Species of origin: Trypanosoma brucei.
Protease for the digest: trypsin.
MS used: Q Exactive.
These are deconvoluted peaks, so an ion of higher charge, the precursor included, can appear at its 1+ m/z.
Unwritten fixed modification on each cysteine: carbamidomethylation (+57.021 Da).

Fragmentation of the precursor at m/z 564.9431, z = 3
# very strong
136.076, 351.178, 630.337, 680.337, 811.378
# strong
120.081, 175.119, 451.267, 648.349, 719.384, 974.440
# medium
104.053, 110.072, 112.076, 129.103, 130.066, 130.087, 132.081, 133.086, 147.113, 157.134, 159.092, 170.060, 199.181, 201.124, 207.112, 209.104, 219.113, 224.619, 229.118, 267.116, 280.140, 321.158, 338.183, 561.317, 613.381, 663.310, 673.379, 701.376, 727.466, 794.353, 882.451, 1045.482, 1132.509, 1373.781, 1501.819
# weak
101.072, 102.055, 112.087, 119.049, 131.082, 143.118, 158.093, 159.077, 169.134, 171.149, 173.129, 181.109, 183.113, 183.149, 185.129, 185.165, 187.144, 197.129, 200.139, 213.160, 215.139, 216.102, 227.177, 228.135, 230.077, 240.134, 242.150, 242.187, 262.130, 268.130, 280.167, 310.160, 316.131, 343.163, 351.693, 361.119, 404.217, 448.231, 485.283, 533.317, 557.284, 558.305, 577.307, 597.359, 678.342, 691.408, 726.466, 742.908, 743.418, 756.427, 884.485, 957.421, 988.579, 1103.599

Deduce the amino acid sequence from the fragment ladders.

Precursor m/z 564.9431 at 3+ works out to 1691.807 Da neutral mass.

Take water plus a proton (19.018) as the start and read the y series from the C-terminus:
y1 175.119: +156.101 = R
y2 338.183: +163.064 = Y
y3 451.267: +113.084 = L/I
y5 680.337: +229.070 = maybe D + N; order not shown
y6 811.378: +131.041 = M
y7 974.440: +163.062 = Y
y8 1045.482: +71.042 = A
y9 1132.509: +87.027 = S
Last y ion to MH+: 560.31 = an unread stretch

b series (read from the N-terminus; start 1.007, a proton):
b2 209.104: +208.097 = maybe A + H; order not shown
b3 280.140: +71.036 = A
b4 351.178: +71.038 = A
b5 448.231: +97.053 = P
b6 561.317: +113.086 = L/I
b7 648.349: +87.032 = S
b8 719.384: +71.035 = A
b9 882.451: +163.067 = Y

Partial sequence: (208.097 Da)AAPLSAYM(229.070 Da)LYR. Each L may be isoleucine.

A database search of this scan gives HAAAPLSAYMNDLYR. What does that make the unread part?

HA accounts for the 208.097 gap (calc. 208.096).
ND accounts for the 229.070 gap (calc. 229.070).
The peptide's calculated mass is 1691.809 Da.

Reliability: 99%
Ions assigned: 104.053 (immonium M), 110.072 (immonium H), 112.087 (immonium R-NH3), 131.082 (int. SA-CO), 136.076 (immonium Y), 158.093 (y1-NH3), 159.077 (int. SA), 173.129 (int. LS-CO), 175.119 (y1), 181.109 (a2), 183.113 (int. LS-H2O), 201.124 (int. LS), 209.104 (b2), 224.619 (b5++), 229.118 (int. DL), 230.077 (int. ND), 240.134 (int. AAP), 262.130 (b3-H2O), 280.140 (b3), 321.158 (y2-NH3), 338.183 (y2), 343.163 (int. NDL), 351.178 (b4), 361.119 (int. MND), 448.231 (b5), 451.267 (y3), 533.317 (a6), 561.317 (b6), 630.337 (b7-H2O), 648.349 (b7), 663.310 (y5-NH3), 680.337 (y5), 701.376 (b8-H2O), 719.384 (b8), 794.353 (y6-NH3), 811.378 (y6), 882.451 (b9), 957.421 (y7-NH3), 974.440 (y7), 1045.482 (y8), 1132.509 (y9)